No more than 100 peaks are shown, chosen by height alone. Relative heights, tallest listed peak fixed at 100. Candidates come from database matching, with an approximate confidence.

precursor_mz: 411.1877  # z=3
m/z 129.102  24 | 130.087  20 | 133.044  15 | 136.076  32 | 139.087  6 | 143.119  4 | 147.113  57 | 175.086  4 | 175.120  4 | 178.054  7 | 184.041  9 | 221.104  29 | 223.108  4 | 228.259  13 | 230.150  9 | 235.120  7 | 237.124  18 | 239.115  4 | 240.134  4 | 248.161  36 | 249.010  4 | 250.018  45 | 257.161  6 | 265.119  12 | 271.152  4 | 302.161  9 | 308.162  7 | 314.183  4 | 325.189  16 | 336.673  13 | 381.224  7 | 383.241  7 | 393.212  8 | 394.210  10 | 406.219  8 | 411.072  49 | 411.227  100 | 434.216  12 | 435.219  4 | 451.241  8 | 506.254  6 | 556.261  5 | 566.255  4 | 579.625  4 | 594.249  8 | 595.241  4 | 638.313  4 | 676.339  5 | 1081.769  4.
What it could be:
- (cam)-RGYC(cam)PC(cam)PHK: 60%
Neutral mass: 1230.541 Da
Annotation:
* 129.102 = y1-H2O
* 130.087 = y1-NH3
* 133.044 = imm C(cam)
* 136.076 = imm Y
* 147.113 = y1
* 271.152 = b2
* 381.224 = y3
* 406.219 = a3
* 434.216 = b3
* 435.219 = b3 iso1
* 566.255 = a4
* 594.249 = b4
* 638.313 = y5

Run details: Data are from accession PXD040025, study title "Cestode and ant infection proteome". The origin of the sample is Temnothorax nylanderi. The enzyme used for digestion was trypsin. Fragmentation by HCD; spectra measured on Q Exactive HF.